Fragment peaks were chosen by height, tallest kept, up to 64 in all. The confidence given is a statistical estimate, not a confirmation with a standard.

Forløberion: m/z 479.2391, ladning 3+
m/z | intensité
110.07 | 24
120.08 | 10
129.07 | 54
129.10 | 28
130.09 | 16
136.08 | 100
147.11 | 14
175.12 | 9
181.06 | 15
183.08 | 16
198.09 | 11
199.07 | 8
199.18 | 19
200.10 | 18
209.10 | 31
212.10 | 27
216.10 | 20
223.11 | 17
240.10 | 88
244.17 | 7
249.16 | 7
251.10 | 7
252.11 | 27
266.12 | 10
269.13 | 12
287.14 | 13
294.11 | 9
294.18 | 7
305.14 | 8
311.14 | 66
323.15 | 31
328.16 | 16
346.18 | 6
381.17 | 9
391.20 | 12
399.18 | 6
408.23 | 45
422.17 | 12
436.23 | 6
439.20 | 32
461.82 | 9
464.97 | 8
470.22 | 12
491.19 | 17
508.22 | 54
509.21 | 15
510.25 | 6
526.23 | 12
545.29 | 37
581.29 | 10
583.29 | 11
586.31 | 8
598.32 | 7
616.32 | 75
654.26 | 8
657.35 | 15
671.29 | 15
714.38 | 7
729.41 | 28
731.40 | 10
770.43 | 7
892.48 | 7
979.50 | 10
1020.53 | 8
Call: (ac)-SQAQSYIAHNFK
Est. probability: 99%
PTMs: acetylation on the N-terminus
Elemental formula: C64H94N18O20
Calculated mass: 1434.6892 Da
Explained intensity: 67%
Organism: Homo sapiens
Measured neutral mass: 1434.695 Da
Interpreted peaks: 136.08 is Imm-Y | 240.10 is b2-H2O | 616.32 is y5 | 311.14 is b3-H2O | 408.23 is y3 | 545.29 is y4 | 439.20 is b4-H2O | 209.10 is int(AH) | 323.15 is int(AHN) | 129.10 is y1-H2O | 729.41 is y6 | 252.11 is int(HN) | 110.07 is Imm-H | 216.10 is int(QS) | 200.10 is int(QA) | 223.11 is int(SY-CO) | 130.09 is y1-NH3 | 328.16 is int(QAQ) | 147.11 is y1 | 287.14 is int(AQS) | 526.23 is b5-H2O | 470.22 is int(AHNF) | 391.20 is y3-NH3 | 269.13 is int(AQS-H2O) | 198.09 is int(QS-H2O) | 581.29 is y10-NH3^2 | 120.08 is Imm-F | 979.50 is y8 | 294.18 is y2 | 892.48 is y7 | 251.10 is int(SY) | 436.23 is int(IAHN) | 399.18 is int(HNF)

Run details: Source species: Homo sapiens. Proteolysis was carried out with trypsin. Ions fragmented via HCD.